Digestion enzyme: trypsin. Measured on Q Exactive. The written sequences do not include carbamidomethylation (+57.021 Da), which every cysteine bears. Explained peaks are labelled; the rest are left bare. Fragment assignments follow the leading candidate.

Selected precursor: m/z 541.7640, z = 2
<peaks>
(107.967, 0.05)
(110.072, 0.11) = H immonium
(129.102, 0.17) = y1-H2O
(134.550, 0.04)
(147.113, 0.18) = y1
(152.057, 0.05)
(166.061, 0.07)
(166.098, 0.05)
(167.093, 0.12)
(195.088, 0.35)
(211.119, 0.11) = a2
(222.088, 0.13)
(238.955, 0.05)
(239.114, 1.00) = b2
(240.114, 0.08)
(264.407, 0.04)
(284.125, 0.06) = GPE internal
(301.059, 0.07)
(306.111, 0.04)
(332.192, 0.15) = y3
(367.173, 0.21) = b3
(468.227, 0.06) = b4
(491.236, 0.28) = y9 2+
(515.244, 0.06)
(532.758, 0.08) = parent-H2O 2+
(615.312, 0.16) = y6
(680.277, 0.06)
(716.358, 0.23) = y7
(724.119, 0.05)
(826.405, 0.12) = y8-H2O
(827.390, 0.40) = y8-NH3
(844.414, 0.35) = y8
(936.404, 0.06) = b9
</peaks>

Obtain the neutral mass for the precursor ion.
Evaluating 2 × (m/z − 1.00728) gives 1081.513 Da.

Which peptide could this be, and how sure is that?
THQTGPEGQK [confident]

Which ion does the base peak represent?
The ion at m/z 239.114 is b2, corresponding to the first 2 residues (TH), charge 1+.

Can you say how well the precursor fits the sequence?
The deviation from the calculated m/z of 541.7649 is -1.7 ppm.

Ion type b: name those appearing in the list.
b2, b3, b4 and b9.